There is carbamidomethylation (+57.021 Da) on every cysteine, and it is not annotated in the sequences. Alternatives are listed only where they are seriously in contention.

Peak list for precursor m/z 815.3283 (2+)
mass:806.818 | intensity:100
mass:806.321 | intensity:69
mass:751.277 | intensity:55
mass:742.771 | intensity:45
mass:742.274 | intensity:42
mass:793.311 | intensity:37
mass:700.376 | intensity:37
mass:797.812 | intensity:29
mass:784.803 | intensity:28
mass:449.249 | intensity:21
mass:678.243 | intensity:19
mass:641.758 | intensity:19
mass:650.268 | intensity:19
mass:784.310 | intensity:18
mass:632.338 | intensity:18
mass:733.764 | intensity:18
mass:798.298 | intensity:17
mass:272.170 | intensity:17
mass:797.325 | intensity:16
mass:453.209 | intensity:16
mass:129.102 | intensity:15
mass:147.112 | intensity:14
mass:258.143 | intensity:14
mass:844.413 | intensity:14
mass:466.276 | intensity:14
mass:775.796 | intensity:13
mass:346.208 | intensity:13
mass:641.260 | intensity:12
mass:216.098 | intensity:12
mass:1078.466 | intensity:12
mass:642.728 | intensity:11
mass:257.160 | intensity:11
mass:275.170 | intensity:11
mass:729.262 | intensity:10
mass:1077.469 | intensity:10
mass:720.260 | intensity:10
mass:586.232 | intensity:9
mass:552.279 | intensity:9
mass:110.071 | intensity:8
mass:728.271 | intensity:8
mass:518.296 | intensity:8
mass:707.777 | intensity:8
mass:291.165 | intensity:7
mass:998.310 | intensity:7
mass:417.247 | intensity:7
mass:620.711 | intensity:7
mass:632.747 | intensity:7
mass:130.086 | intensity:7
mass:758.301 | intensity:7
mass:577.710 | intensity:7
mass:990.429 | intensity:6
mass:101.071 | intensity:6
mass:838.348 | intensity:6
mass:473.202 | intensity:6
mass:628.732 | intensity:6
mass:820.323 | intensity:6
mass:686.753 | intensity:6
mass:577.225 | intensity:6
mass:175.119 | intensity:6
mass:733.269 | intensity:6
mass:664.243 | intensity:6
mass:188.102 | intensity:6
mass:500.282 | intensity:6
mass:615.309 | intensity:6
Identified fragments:
m/z 147.112: y1 +K
m/z 275.170: y2 +Q
m/z 346.208: y3 +A
m/z 417.247: y4 +A
m/z 518.296: y5 +T
m/z 632.338: y6 +N
m/z 586.232: y11++
m/z 650.268: y12++ +Q
m/z 707.777: y13++ +D
m/z 758.301: y14++ +T
m/z 216.098: b2 +NT
m/z 998.310: b9
m/z 129.102: y1-H2O
m/z 130.086: y1-NH3
m/z 257.160: y2-H2O
m/z 258.143: y2-NH3
m/z 500.282: y5-H2O
m/z 615.309: y6-NH3
m/z 577.225: y11-H2O++
m/z 641.260: y12-H2O++
m/z 641.758: y12-NH3++
m/z 188.102: a2
m/z 806.321: p-H2O++
m/z 806.818: p-NH3++
m/z 101.071: Imm-Q
Best hit: NTDQASMPDNTAAQK + a calcium ion in place of two protons (+37.947 Da) (site open)
Est. probability: 0.90
Precursor neutral mass: 1628.642 Da

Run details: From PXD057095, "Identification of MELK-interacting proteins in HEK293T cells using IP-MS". Organism of origin: Homo sapiens. Sample details: strain: HEK293T; material: cell lysate; extract: anti-FLAG immunoprecipitate, 3×FLAG peptide eluate; time: 48 h after transfection. Protease: trypsin. Fragmentation was carried out by HCD, with Q Exactive HF as the instrument.